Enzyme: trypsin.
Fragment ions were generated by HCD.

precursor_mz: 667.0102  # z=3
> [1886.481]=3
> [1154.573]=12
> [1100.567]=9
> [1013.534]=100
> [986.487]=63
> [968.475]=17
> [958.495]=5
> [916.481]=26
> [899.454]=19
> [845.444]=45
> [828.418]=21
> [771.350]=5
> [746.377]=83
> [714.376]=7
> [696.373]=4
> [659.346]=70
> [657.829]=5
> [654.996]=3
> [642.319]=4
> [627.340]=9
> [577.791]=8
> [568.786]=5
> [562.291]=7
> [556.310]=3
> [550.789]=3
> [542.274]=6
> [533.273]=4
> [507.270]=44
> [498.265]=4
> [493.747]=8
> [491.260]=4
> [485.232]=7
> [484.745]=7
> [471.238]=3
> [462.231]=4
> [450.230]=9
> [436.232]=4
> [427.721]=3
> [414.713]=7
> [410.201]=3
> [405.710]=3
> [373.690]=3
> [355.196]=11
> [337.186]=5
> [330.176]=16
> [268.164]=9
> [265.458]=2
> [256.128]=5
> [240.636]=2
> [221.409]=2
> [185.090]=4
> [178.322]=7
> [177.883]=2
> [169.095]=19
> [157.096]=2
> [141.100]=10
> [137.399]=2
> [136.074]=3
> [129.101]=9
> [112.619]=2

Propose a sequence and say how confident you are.
KPGSSVASNASPAVSPANTTR
Confidence: confident, 99%

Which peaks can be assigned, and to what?
141.10 (int(PA-CO)), 157.10 (int(SP-CO)), 169.10 (int(PA)), 185.09 (int(SP)), 256.13 (int(ASP)), 268.16 (int(PAV)), 330.18 (y6++), 355.20 (int(SPAV)), 373.69 (y7++), 405.71 (b9-H2O++), 414.71 (b9++), 450.23 (b10++), 484.75 (b11-H2O++), 485.23 (b11-NH3++), 491.26 (y4+), 493.75 (b11++), 498.27 (y10-H2O++), 507.27 (y10++), 533.27 (b12-H2O++), 542.27 (b12++), 550.79 (y11++), 556.31 (b6+), 562.29 (y5+), 568.79 (b13-H2O++), 577.79 (b13++), 627.34 (b7+), 642.32 (y6-NH3+), 659.35 (y6+), 714.38 (b8+), 746.38 (y7+), 828.42 (b9+), 845.44 (y8+), 899.45 (b10+), 916.48 (y9+), 958.50 (a11+), 968.48 (b11-H2O+), 986.49 (b11+), 1013.53 (y10+), 1100.57 (y11+), 1154.57 (b13+)